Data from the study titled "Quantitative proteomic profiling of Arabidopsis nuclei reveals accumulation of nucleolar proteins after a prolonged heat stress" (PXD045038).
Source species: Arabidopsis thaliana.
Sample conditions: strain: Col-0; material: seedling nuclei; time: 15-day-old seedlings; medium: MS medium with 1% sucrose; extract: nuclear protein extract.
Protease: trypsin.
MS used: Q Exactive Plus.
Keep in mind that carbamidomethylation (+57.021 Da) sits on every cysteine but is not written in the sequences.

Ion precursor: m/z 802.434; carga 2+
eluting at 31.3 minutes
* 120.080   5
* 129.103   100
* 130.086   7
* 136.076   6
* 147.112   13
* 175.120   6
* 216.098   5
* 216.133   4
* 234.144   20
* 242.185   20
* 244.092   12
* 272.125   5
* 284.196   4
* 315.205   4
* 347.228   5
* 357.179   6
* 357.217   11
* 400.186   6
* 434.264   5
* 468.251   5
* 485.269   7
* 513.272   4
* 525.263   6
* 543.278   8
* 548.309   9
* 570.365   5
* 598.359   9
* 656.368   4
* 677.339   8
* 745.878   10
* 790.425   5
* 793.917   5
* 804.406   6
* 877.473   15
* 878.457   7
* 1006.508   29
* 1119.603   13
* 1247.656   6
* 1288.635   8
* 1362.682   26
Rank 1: LKDQIESLENSLSK (almost certain)
Formula: C68H118N18O26; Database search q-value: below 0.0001; Stretches of unproven order: none
Peak labels:
mz,ion
129.103,y1-H2O+
130.086,y1-NH3+
147.112,y1+
216.098,internal DQ-CO
216.133,y2-H2O+
234.144,y2+
242.185,b2+
244.092,internal DQ
347.228,y3+
357.179,internal DQI
357.217,b3+
434.264,y4+
468.251,b4-NH3+
485.269,b4+
548.309,y5+
570.365,a5+
598.359,b5+
677.339,y6+
745.878,y13++
790.425,y7+
793.917,prec-NH3++
877.473,y8+
1006.508,y9+
1119.603,y10+
1247.656,y11+
1362.682,y12+